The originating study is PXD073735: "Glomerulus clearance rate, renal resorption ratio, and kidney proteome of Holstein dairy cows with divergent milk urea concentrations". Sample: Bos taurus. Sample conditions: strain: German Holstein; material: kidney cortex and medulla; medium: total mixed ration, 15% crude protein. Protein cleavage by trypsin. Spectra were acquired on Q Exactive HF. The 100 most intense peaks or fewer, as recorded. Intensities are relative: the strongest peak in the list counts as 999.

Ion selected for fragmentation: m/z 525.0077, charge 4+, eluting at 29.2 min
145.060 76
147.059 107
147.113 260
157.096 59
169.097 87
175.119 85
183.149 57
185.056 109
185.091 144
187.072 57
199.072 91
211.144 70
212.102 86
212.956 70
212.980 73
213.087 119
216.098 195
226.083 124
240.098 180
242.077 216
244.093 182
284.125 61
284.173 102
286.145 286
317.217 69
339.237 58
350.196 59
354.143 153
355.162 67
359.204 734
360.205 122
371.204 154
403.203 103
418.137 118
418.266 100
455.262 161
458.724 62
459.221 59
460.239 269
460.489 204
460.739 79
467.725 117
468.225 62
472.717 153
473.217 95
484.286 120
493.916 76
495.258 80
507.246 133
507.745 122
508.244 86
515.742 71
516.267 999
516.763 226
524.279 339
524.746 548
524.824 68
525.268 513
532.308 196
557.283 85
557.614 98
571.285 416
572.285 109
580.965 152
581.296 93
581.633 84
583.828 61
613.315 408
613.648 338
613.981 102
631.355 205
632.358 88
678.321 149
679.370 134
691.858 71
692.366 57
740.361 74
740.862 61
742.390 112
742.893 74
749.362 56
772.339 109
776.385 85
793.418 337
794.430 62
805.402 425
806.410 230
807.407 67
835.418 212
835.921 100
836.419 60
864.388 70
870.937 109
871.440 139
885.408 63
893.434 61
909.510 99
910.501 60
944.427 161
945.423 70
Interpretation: GSDPAGETSEKEPLKPDPSR (99%)
Modifications: none | Theoretical neutral mass: 2096.0022 Da | Matched intensity: 36% | Bond coverage: 12 of 19 | From protein: ARVCF delta catenin family member (ARVCF, A0A3Q1LPQ8) | Species: Bos taurus | Neutral mass: 2096.002 Da
Explained peaks: 359.204 [y3], 571.285 [y5], 613.315 [y17+++], 613.648 [y17+++ M+1], 286.145 [y5++], 460.239 [y17++++], 242.077 [b3-H2O], 835.418 [y15++], 460.489 [y17++++ M+1], 455.262 [y8++], 580.965 [y16+++], 871.440 [y16++ M+1], 360.205 [y3 M+1], 742.390 [y13++], 870.937 [y16++], 572.285 [y5 M+1], 613.981 [y17+++ M+2], 835.921 [y15++ M+1], 909.510 [y8], 557.614 [y15+++ M+1], 581.296 [y16+++ M+1], 557.283 [y15+++], 175.119 [y1], 581.633 [y16+++ M+2], 495.258 [y13+++], 460.739 [y17++++ M+2], 145.060 [b2], 742.893 [y13++ M+1], 691.858 [y12++], 355.162 [int. PAGE], 284.125 [int. DPA], 583.828 [y10++], 836.419 [y15++ M+2], 350.196 [y6++], 339.237 [int. PLK]
Likely co-fragmented peptide: NEC[+71.0371]FLSHK, 2+, precursor 524.75. Ions: 147.113 [y1], 244.093 [b2], 284.173 [y2], 371.204 [y3], 418.137 [b3], 484.286 [y4], 631.355 [y5], 805.402 [y6]